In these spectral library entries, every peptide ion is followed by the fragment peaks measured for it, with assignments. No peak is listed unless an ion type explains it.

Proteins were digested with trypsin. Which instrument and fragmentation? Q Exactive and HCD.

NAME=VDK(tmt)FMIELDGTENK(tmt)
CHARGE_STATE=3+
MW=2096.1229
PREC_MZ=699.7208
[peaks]
* 102.056 -> 9 (immonium E)
* 104.054 -> 15 (immonium M)
* 120.082 -> 36 (immonium F)
* 215.141 -> 6 (internal-IE-CO)
* 217.139 -> 12 (internal-MI-CO)
* 225.126 -> 8 (internal-IE-H2O)
* 230.173 -> 100 (tag ion)
* 243.137 -> 14 (internal-IE)
* 245.134 -> 5 (internal-MI)
* 251.124 -> 8 (internal-FM-CO)
* 279.119 -> 7 (internal-FM)
* 376.280 -> 49 (y1)
* 473.297 -> 22 (y2-NH3)
* 477.344 -> 6 (internal-K(tmt)F-CO)
* 490.324 -> 47 (y2)
* 505.337 -> 5 (internal-K(tmt)F)
* 572.367 -> 27 (b3)
* 619.368 -> 30 (y3)
* 636.382 -> 9 (internal-K(tmt)FM)
* 691.441 -> 11 (a4)
* 719.436 -> 25 (b4)
* 751.408 -> 15 (internal-DK(tmt)FM)
* 759.425 -> 5 (y5-H2O)
* 777.438 -> 30 (y5)
* 822.483 -> 11 (a5)
* 850.477 -> 30 (b5)
* 874.453 -> 7 (y6-H2O)
* 892.465 -> 22 (y6)
* 935.566 -> 5 (a6)
* 963.558 -> 6 (b6)
* 1005.546 -> 6 (y7)
* 1092.604 -> 7 (b7)
* 1134.591 -> 6 (y8)
$$$$
Probability correct: 99%

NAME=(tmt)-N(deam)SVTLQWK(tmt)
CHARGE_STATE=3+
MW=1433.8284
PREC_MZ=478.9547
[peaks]
* 101.072 -> 19 (immonium Q)
* 159.093 -> 43 (immonium W)
* 230.173 -> 64 (tag ion)
* 273.171 -> 20 (y2-NH3(2+))
* 345.201 -> 84 (b1)
* 359.256 -> 5 (y1-NH3)
* 376.280 -> 100 (y1)
* 402.260 -> 5 (y4(2+))
* 432.233 -> 44 (b2)
* 503.309 -> 28 (a3)
* 531.303 -> 40 (b3)
* 562.361 -> 63 (y2)
* 604.357 -> 21 (a4)
* 614.341 -> 69 (b4-H2O)
* 632.351 -> 66 (b4)
* 673.393 -> 26 (y3-NH3)
* 690.421 -> 10 (y3)
* 717.439 -> 10 (a5)
* 745.441 -> 6 (b5)
$$$$
Probability correct: 99%

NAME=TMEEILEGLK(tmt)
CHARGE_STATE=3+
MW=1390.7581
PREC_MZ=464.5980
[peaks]
* 102.056 -> 31 (immonium E)
* 104.054 -> 5 (immonium M)
* 143.119 -> 11 (internal-GL-CO)
* 169.062 -> 3 (internal-EG-H2O)
* 171.115 -> 3 (internal-GL)
* 187.073 -> 3 (internal-EG)
* 205.103 -> 30 (a2)
* 215.087 -> 2 (b2-H2O)
* 215.141 -> 8 (internal-EI-CO)
* 230.173 -> 17 (tag ion)
* 231.100 -> 6 (internal-EE-CO)
* 233.098 -> 25 (b2)
* 241.084 -> 7 (internal-EE-H2O)
* 243.136 -> 7 (internal-EI)
* 245.186 -> 3 (y2(2+))
* 259.095 -> 24 (internal-EE)
* 261.093 -> 9 (internal-ME)
* 300.158 -> 2 (internal-LEG)
* 344.131 -> 2 (b3-H2O)
* 354.169 -> 4 (internal-EEI-H2O)
* 359.253 -> 3 (y1-NH3)
* 362.142 -> 13 (b3)
* 372.180 -> 7 (internal-EEI)
* 376.280 -> 100 (y1)
* 390.136 -> 9 (internal-MEE)
* 473.175 -> 5 (b4-H2O)
* 489.364 -> 15 (y2)
* 491.186 -> 19 (b4)
* 546.387 -> 47 (y3)
* 586.259 -> 2 (b5-H2O)
* 657.417 -> 8 (y4-H2O)
* 675.430 -> 16 (y4)
$$$$
Probability correct: 99%

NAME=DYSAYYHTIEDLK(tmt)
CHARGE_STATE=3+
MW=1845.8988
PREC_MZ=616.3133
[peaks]
* 110.073 -> 42 (immonium H)
* 136.077 -> 77 (immonium Y)
* 159.078 -> 3 (internal-SA)
* 207.115 -> 2 (internal-AY-CO)
* 211.121 -> 1 (internal-HT-CO)
* 221.105 -> 3 (internal-HT-H2O)
* 230.173 -> 15 (tag ion)
* 235.110 -> 2 (internal-AY)
* 239.116 -> 10 (internal-HT)
* 251.105 -> 100 (a2)
* 261.089 -> 2 (b2-H2O)
* 273.137 -> 5 (internal-YH-CO)
* 279.100 -> 9 (b2)
* 301.133 -> 14 (internal-YH)
* 322.143 -> 7 (internal-YSA)
* 348.122 -> 9 (b3-H2O)
* 366.132 -> 2 (b3)
* 376.280 -> 29 (y1)
* 384.170 -> 2 (internal-YHT-H2O)
* 402.182 -> 4 (internal-YHT)
* 419.160 -> 2 (b4-H2O)
* 464.198 -> 5 (internal-YYH)
* 489.365 -> 26 (y2)
* 533.814 -> 8 (y7-H2O(2+))
* 542.819 -> 3 (y7(2+))
* 604.393 -> 15 (y3)
* 622.269 -> 3 (b10(2+))
* 715.428 -> 3 (y4-H2O)
* 733.437 -> 17 (y4)
* 846.522 -> 13 (y5)
* 929.561 -> 3 (y6-H2O)
* 947.570 -> 15 (y6)
* 1084.629 -> 3 (y7)
$$$$
Probability correct: 99%

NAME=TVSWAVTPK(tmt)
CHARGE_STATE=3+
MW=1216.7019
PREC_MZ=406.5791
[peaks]
* 143.120 -> 2 (internal-AV-CO)
* 159.093 -> 24 (immonium W)
* 171.114 -> 4 (internal-AV)
* 173.130 -> 47 (a2)
* 183.115 -> 2 (b2-H2O)
* 201.126 -> 16 (b2)
* 230.131 -> 2 (internal-WA-CO)
* 230.173 -> 29 (tag ion)
* 237.170 -> 40 (y2(2+))
* 246.126 -> 22 (internal-SW-CO)
* 254.152 -> 5 (internal-AVT-H2O)
* 256.110 -> 3 (internal-SW-H2O)
* 258.126 -> 7 (internal-WA)
* 270.147 -> 5 (b3-H2O)
* 272.163 -> 5 (internal-AVT)
* 274.121 -> 28 (internal-SW)
* 288.159 -> 6 (b3)
* 327.149 -> 4 (internal-SWA-H2O)
* 345.159 -> 13 (internal-SWA)
* 376.279 -> 71 (y1)
* 456.228 -> 5 (b4-H2O)
* 473.333 -> 100 (y2)
* 527.266 -> 11 (b5-H2O)
* 545.274 -> 2 (b5)
* 574.383 -> 8 (y3)
$$$$
Probability correct: 99%